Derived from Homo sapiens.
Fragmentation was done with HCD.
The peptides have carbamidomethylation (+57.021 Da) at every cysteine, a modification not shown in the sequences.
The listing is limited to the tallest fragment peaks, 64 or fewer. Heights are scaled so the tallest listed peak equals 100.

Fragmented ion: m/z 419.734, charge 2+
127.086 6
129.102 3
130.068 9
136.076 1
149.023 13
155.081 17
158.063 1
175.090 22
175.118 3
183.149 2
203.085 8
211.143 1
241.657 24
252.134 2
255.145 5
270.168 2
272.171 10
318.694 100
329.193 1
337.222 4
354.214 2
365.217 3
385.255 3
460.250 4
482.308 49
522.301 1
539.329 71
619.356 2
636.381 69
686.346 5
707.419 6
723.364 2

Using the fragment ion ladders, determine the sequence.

The precursor at m/z 419.734, charge 2+, has a neutral mass of 837.453 Da.

The y series is read from the C-terminus and starts from water plus a proton (19.018):
y1 175.118: +156.100 = R
y2 272.171: +97.053 = P
y3 385.255: +113.084 = L/I
y4 482.308: +97.053 = P
y5 539.329: +57.021 = G
y6 636.381: +97.052 = P
y7 707.419: +71.038 = A
Taking the last y ion from MH+ leaves 131.04 = M

Result: MAPGPLPR, 837.453 Da (calculated). The mass differences alone cannot distinguish L from I.

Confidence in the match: high, 99%
Annotation:
- y1, 175.118
- y2, 272.171
- y3, 385.255
- y4, 482.308
- y4^2, 241.657
- y5, 539.329
- y5^2, 270.168
- y6, 636.381
- y6^2, 318.694
- y7, 707.419
- y7^2, 354.214
- b2, 203.085
- y2-17, 255.145
- y5-17, 522.301
- y6-17, 619.356
- a2, 175.090
- PG-28 internal, 127.086
- PG internal, 155.081
- PL-28 internal, 183.149
- PL internal, 211.143
- PGP internal, 252.134
- PGPL internal, 365.217